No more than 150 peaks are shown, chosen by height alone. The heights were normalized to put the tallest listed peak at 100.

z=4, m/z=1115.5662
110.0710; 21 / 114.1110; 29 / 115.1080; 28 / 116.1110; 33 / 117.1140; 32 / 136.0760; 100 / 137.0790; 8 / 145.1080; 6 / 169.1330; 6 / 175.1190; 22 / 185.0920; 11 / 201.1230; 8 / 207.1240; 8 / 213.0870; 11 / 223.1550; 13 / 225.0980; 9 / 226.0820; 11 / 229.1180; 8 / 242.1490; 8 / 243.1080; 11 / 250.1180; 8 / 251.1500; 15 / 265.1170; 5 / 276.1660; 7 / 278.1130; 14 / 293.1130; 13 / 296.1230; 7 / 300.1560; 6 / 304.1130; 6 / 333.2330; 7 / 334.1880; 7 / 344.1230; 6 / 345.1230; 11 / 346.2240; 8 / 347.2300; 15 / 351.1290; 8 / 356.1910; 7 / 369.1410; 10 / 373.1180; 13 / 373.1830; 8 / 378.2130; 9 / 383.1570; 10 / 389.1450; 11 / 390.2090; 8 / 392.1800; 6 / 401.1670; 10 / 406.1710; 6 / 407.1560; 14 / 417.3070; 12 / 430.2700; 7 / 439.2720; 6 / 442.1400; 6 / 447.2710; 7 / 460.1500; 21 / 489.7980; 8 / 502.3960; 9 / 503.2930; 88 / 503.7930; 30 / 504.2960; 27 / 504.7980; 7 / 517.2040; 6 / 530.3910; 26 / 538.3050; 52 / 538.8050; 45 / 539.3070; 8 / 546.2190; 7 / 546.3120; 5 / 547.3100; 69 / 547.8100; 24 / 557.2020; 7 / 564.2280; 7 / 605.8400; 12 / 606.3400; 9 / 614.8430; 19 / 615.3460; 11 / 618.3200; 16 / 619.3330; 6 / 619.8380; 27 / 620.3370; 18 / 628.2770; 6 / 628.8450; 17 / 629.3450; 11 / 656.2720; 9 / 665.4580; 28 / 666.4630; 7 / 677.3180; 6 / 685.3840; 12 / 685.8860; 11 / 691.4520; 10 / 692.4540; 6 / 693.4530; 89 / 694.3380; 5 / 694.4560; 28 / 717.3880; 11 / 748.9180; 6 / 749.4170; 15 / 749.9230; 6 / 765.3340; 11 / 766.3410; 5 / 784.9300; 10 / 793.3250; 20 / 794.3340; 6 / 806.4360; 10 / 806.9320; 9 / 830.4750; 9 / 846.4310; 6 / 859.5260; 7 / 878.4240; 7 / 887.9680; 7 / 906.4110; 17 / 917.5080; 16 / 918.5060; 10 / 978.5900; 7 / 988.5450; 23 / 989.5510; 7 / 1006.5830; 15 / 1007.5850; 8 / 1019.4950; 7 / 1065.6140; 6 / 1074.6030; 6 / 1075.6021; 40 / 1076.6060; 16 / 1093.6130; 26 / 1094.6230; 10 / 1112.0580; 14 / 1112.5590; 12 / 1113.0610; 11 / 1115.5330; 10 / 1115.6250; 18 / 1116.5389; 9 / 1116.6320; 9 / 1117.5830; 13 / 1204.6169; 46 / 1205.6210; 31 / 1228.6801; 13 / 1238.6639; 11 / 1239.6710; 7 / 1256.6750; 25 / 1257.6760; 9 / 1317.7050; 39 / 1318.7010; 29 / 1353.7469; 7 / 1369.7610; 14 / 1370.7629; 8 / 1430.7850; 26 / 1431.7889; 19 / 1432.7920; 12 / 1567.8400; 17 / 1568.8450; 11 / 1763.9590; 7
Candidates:
  [+144.1021]-K[+144.1021]LYPSESYLQNYEVAYPDC[+57.0215]SPVHLISEASLVDLNTR: very strong
Modifications: an iTRAQ 4-plex tag on the N-terminus, an iTRAQ 4-plex tag on K1 and carbamidomethylation on C19; Chemical formula: C194[13C]6H308N48[15N]2O63S; Error: +1.3 ppm; Intensity explained: 82%; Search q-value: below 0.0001; Protein: Mitochondrial amidoxime reducing component 2 (Mtarc2, Q922Q1); Species: Mus musculus; Precursor neutral mass: 4458.236 Da; Order not fixed by the main ion series: P4-S5, E13-Y16, P17-S20, P21-V22
Labelled peaks:
110.07	imm H
114.11	tag reporter
115.11	tag reporter
116.11	tag reporter
117.11	tag reporter
136.08	imm Y
137.08	imm Y M+1
145.11	intact tag
175.12	y_1
185.09	int. PS
201.12	int. IS
213.09	int. PD
223.16	int. HL-28
229.12	int. EV
242.15	int. LQ
243.11	int. QN
250.12	int. NY-28
251.15	int. HL
265.12	int. YE-28
276.17	y_2
278.11	int. NY
293.11	int. YE
300.16	int. EVA
304.11	int. SES
334.19	int. PVH
345.12	int. C[+57.0215]SP
347.23	b_3^2
356.19	int. LQN
373.12	int. PDC[+57.0215]
373.18	y_3-17
389.15	int. NYE-18
390.21	y_3
392.18	int. YEV
401.17	int. PSES
406.17	int. QNY
407.16	int. NYE
417.31	b_1
430.27	b_5-18^2
439.27	b_5^2
447.27	int. PVHL
460.15	int. PDC[+57.0215]S
502.40	a_2
503.29	y_4
504.30	y_4 M+1
530.39	b_2
538.31	b_7-18^2
538.81	b_7-18^2 M+1
539.31	b_7-18^2 M+2
547.31	b_7^2
547.81	b_7^2 M+1
557.20	int. PDC[+57.0215]SP
564.23	int. PSESY
618.32	y_5
619.84	b_8-18^2
620.34	b_8-18^2 M+1
628.85	b_8^2
629.35	b_8^2 M+1
656.27	int. PDC[+57.0215]SPV
665.46	a_3
666.46	a_3 M+1
677.32	int. PSESYL
685.38	b_9^2
685.89	b_9^2 M+1
693.45	b_3
694.46	b_3 M+1
717.39	y_6
749.42	b_10^2
749.92	b_10^2 M+1
806.44	b_11^2
806.93	b_11^2 M+1
830.48	y_7
859.53	b_5-18
887.97	b_12^2
917.51	y_8
918.51	y_8 M+1
978.59	a_6
988.55	y_9
989.55	y_9 M+1
1006.58	b_6
1007.59	b_6 M+1
1065.61	a_7
1075.60	b_7-18
1076.61	b_7-18 M+1
1093.61	b_7
1094.62	b_7 M+1
1112.06	y_20^2
1112.56	y_20^2 M+1
1113.06	y_20^2 M+2
1117.58	y_10
1204.62	y_11
1205.62	y_11 M+1
1228.68	a_8
1238.66	b_8-18
1239.67	b_8-18 M+1
1256.68	b_8
1257.68	b_8 M+1
1317.71	y_12
1318.70	y_12 M+1
1369.76	b_9
1370.76	b_9 M+1
1430.79	y_13
1431.79	y_13 M+1
1432.79	y_13 M+2
1567.84	y_14
1568.85	y_14 M+1
1763.96	y_16

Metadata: The sample was sourced from Mus musculus. Experimental condition: material: sperm; itraq mix: Cmtm4 knockout and wild type. The peptides result from digestion with trypsin. Spectra were acquired on Q Exactive.